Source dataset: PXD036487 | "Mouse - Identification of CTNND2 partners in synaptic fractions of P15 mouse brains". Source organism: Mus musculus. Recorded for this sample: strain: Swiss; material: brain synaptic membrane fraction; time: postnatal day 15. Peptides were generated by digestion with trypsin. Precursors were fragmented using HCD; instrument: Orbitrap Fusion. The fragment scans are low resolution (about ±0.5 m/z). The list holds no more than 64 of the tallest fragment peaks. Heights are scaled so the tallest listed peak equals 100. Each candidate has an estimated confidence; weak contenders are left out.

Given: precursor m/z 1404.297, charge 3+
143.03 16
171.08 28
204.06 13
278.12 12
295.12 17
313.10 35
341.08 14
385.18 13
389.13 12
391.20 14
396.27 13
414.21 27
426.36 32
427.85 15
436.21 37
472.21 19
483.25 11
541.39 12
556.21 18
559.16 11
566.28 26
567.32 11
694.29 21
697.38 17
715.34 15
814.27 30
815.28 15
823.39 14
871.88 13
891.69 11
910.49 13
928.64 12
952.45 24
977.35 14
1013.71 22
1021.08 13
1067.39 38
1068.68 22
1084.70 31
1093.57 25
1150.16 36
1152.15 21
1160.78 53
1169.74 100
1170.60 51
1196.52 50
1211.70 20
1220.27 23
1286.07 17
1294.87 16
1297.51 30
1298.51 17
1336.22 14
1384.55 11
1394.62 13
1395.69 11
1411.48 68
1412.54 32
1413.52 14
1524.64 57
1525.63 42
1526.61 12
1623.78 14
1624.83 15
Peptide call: VASTMSGGANTMIEHGDTLPSQLGTMVINTEDEEEEGTMK, high
Monoisotopic mass: 4209.8698 Da; Matched intensity: 59%; Cleavages seen: 16 of 39; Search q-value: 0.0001; Protein's organism: Mus musculus; Observed mass: 4209.869 Da
Identified fragments: 1169.74 (y21^2+), 1411.48 (y12), 1524.64 (y13), 1196.52 (y10), 1525.63 (y13 isotope), 1067.39 (y9), 436.21 (y4), 1150.16 (b23^2+), 1412.54 (y12 isotope), 1084.70 (b22-H2O^2+), 1297.51 (y11), 171.08 (b2), 1093.57 (b22^2+), 952.45 (y8), 1220.27 (b25-H2O^2+), 1013.71 (y18^2+), 694.29 (y6), 472.21 (b5-H2O), 1286.07 (b26-NH3^2+ or b26-H2O^2+), 1298.51 (y11 isotope), 1294.87 (b26^2+), 143.03 (a2), 1624.83 (y14 isotope), 977.35 (b11), 823.39 (y7), 341.08 (b4-H2O), 1623.78 (y14), 1394.62 (y12-NH3), 278.12 (y2), 928.64 (y16^2+ or b19-H2O^2+), 559.16 (b6-H2O), 1395.69 (y12-NH3 isotope)